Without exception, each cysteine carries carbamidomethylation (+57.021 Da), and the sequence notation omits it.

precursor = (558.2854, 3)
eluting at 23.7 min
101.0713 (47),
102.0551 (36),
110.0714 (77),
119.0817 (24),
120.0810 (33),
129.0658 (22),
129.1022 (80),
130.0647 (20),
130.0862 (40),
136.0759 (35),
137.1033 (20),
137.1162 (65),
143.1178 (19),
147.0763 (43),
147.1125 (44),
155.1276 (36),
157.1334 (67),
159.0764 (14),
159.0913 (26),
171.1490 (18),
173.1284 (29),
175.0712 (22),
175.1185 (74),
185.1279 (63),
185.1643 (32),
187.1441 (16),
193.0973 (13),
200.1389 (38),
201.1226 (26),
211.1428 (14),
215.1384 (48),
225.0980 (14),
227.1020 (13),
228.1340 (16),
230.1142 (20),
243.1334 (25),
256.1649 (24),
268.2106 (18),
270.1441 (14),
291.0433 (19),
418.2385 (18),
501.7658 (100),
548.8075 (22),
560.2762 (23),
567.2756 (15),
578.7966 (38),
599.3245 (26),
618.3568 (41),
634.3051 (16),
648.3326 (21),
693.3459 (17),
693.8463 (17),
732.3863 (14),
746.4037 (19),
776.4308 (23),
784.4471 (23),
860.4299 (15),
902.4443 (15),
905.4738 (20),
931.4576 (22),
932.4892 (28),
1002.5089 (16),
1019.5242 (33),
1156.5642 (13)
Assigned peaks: y1 +R (175.1185), y3 +KD (418.2385), y5 +SL (618.3568), y6 +Q (746.4037), y7 +W (932.4892), y8 +S (1019.5242), y9 +H (1156.5642), y9²⁺ (578.7966), y11²⁺ +TQ (693.3459), b2 +SS (175.0712), y8-NH3 (1002.5089), y10-NH3²⁺ (634.3051), b3-H2O (270.1441), a2 (147.0763), imm. Q (101.0713), imm. H (110.0714), imm. W (159.0913), y11²⁺ M+1 (693.8463)
Candidates, best first:
1) SSLTQHSWQSLKDR | 99%
PTMs: none | Error: +0.9 ppm | Matched intensity: 29% | Bonds covered: 9 of 13 | Protein match: Telomeric repeat-binding factor 2-interacting protein 1 (TERF2IP, Q9NYB0) | Neutral mass: 1671.834 Da

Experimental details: The sample was prepared from Homo sapiens. Experimental condition: strain: HEK293T; material: nuclear extract pull-down; extract: mononucleosome pull-down, in-gel digest; bait: H2AK119ub1 mononucleosome and unmodified H2A mononucleosome mixed. The sample was digested using trypsin. Fragmentation by HCD; spectra measured on Q Exactive.